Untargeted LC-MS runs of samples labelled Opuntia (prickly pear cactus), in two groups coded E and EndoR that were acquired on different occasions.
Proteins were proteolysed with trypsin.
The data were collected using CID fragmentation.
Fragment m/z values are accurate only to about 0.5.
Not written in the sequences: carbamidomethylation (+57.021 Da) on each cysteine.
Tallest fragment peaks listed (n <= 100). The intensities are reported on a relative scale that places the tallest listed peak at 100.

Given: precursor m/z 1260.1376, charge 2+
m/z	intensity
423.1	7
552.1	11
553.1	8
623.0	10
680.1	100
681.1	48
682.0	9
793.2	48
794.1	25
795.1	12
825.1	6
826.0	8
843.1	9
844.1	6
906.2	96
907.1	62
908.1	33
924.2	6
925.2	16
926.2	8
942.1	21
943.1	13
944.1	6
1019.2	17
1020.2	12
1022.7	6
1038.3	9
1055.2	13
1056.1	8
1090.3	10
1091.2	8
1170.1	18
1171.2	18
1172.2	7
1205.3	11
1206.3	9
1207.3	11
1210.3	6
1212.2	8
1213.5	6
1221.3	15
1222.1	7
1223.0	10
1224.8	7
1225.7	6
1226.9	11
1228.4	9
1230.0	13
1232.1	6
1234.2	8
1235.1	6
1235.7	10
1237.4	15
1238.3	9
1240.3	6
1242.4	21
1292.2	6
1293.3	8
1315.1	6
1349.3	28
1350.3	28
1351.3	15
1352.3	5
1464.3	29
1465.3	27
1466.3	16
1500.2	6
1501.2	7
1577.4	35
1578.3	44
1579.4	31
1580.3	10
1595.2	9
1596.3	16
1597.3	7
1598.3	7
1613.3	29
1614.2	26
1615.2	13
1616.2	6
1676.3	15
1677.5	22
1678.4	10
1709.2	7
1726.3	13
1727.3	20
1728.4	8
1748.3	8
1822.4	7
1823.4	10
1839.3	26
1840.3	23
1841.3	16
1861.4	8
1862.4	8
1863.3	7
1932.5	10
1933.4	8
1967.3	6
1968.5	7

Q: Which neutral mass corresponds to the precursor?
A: The value is 2518.261 Da, the product of (m/z − 1.00728) and 2.

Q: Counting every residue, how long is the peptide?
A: Number of residues: 25.

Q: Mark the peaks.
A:
423.1,y3
552.1,y4
623.0,y5
680.1,y6
793.2,y7
906.2,y8
1019.2,y9
1090.3,y10
1205.3,y11
1292.2,y12
1349.3,y13
1464.3,y14
1577.4,y15
843.1,b9
942.1,b10
1055.2,b11
1170.1,b12
1613.3,b17
825.1,b9-H2O
826.0,b9-NH3
924.2,b10-H2O
925.2,b10-NH3
1038.3,b11-NH3
1210.3,b13-NH3
681.1,y6 M+1
794.1,y7 M+1
844.1,b9 M+1
907.1,y8 M+1
926.2,b10-NH3 M+1
943.1,b10 M+1
1020.2,y9 M+1
1056.1,b11 M+1
1091.2,y10 M+1
1206.3,y11 M+1
1350.3,y13 M+1
1465.3,y14 M+1
1614.2,b17 M+1

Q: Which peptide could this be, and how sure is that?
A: AEATDVANAVLDGSDAILLGAETFR (0.99)